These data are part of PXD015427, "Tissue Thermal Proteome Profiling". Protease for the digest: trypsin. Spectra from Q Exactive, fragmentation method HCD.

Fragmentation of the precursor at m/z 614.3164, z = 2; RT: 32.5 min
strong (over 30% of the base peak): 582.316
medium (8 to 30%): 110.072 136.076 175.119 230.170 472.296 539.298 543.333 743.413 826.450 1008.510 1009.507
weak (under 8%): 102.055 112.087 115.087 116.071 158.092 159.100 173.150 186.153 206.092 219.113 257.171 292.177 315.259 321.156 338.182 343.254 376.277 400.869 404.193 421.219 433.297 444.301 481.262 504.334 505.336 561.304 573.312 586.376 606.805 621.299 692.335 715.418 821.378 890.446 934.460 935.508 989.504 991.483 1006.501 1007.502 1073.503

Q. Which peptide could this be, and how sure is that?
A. (+229.16)-LEAAEM(+15.99)YR, probability 99%

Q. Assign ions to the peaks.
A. {"582.316": "parent-CH4SO(2+)", "230.170": "whole tag", "743.413": "b5", "175.119": "y1", "136.076": "immonium Y", "543.333": "b3", "826.450": "b6-CH4SO", "472.296": "b2", "158.092": "y1-NH3", "421.219": "y3-CH4SO", "321.156": "y2-NH3", "343.254": "b1", "715.418": "a5", "692.335": "y6-CH4SO", "821.378": "y7-CH4SO", "315.259": "a1", "338.182": "y2", "102.055": "immonium E", "112.087": "immonium R-NH3", "444.301": "a2", "621.299": "y5-CH4SO", "890.446": "b6"}

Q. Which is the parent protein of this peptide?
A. Uridine 5'-monophosphate synthase (Umps, A0ABK0M2N2), residues 460 to 467.